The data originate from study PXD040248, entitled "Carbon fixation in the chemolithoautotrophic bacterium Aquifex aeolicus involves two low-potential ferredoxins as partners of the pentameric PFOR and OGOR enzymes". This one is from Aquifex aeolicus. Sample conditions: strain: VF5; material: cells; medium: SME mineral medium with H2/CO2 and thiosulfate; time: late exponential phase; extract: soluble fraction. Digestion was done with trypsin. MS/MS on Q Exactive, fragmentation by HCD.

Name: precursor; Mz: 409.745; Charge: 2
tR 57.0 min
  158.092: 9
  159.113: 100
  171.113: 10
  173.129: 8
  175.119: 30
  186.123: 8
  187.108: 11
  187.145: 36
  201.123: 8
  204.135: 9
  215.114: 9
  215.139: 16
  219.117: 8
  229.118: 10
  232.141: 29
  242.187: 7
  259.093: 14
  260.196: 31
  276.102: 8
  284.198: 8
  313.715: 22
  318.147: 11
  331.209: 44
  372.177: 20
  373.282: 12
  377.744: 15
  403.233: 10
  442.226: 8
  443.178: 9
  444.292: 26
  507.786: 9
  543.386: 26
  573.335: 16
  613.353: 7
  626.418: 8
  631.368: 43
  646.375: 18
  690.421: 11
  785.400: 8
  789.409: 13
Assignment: GAM[Oxidation]VAILK
Conf.: fairly confident
Elemental formula: C36H67N9O10S
Matched intensity: 16%
Cleavages seen: 4 of 7
Neutral mass: 817.475 Da
Stretches of unproven order: G1-A2, V4-A5, L7-K8
Peak labels:
  158.092: 9 unassigned
  159.113: 100 unassigned
  171.113: 10 unassigned
  173.129: 8 unassigned
  175.119: 30 unassigned
  186.123: 8 unassigned
  187.108: 11 unassigned
  187.145: 36 unassigned
  201.123: 8 unassigned
  204.135: 9 unassigned
  215.114: 9 unassigned
  215.139: 16 unassigned
  219.117: 8 unassigned
  229.118: 10 unassigned
  232.141: 29 unassigned
  242.187: 7 y(2)-H2O
  259.093: 14 unassigned
  260.196: 31 y(2)
  276.102: 8 b(3)
  284.198: 8 unassigned
  313.715: 22 unassigned
  318.147: 11 unassigned
  331.209: 44 unassigned
  372.177: 20 unassigned
  373.282: 12 y(3)
  377.744: 15 prec-CH4SO 2+
  403.233: 10 unassigned
  442.226: 8 unassigned
  443.178: 9 unassigned
  444.292: 26 unassigned
  507.786: 9 unassigned
  543.386: 26 y(5)
  573.335: 16 unassigned
  613.353: 7 unassigned
  626.418: 8 unassigned
  631.368: 43 unassigned
  646.375: 18 unassigned
  690.421: 11 y(6)
  785.400: 8 unassigned
  789.409: 13 unassigned
Apparently also in the isolation window: TLKPSEELVGR/3 at m/z 410.23, with 175.119 y(1); 215.139 b(2); 232.141 y(2); 331.209 y(3); 444.292 y(4); 573.335 y(5); 785.400 b(7); 789.409 y(7)